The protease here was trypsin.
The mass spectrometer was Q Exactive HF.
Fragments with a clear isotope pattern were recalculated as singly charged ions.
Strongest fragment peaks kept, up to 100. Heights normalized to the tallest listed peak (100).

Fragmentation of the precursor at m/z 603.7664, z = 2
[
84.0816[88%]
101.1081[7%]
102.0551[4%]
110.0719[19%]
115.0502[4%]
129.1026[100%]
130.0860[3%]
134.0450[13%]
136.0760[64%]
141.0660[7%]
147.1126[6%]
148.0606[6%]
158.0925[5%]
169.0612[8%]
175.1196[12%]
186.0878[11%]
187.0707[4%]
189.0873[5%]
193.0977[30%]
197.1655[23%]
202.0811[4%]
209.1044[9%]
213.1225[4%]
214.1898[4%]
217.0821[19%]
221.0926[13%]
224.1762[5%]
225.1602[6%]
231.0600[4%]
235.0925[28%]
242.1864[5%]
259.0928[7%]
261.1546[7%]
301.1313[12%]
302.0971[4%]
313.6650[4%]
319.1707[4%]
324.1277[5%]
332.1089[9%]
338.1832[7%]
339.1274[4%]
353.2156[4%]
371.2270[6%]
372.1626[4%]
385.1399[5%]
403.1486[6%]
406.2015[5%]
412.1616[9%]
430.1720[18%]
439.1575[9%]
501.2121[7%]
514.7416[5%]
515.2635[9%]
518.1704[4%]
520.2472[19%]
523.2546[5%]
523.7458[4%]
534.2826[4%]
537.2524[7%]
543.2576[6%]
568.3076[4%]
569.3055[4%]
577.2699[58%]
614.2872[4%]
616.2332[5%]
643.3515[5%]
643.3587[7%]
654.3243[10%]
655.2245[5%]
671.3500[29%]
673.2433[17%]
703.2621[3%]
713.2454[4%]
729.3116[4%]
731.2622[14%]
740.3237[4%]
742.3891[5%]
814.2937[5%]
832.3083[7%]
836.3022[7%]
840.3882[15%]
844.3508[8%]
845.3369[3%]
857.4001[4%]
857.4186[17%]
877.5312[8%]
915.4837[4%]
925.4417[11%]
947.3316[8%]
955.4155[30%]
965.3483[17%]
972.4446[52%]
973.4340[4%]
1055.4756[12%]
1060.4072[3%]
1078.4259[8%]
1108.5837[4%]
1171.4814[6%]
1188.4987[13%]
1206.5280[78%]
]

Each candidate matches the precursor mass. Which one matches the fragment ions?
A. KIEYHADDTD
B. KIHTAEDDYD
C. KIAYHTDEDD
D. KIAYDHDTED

The peptide is KIEYHADDTD (A). The b and y ion matches total 13 for A, 5 for B, 6 for C and 7 for D.

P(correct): 99%
Peak annotations: {"immonium K-NH3": 84.0816, "a1": 101.1081, "immonium E": 102.0551, "immonium H": 110.0719, "y1": 134.0450, "immonium Y": 136.0760, "a2": 214.1898, "y2-H2O": 217.0821, "b2-H2O": 224.1762, "b2-NH3": 225.1602, "y2": 235.0925, "b2": 242.1864, "internal ADD": 302.0971, "internal HAD": 324.1277, "y3-H2O": 332.1089, "b3-H2O": 353.2156, "b3": 371.2270, "internal ADDT": 403.1486, "internal EYH-H2O": 412.1616, "internal EYH": 430.1720, "internal HADD": 439.1575, "internal EYHA": 501.2121, "y5-H2O": 518.1704, "b9^2": 537.2524, "internal IEYH": 543.2576, "a5": 643.3587, "b5-NH3": 654.3243, "y6-H2O": 655.2245, "b5": 671.3500, "y6": 673.2433, "b6": 742.3891, "y7": 836.3022, "b7-NH3": 840.3882, "b7": 857.4186, "y8-H2O": 947.3316, "b8-NH3": 955.4155, "y8": 965.3483, "b8": 972.4446, "b9-H2O": 1055.4756, "y9": 1078.4259, "p": 1206.5280}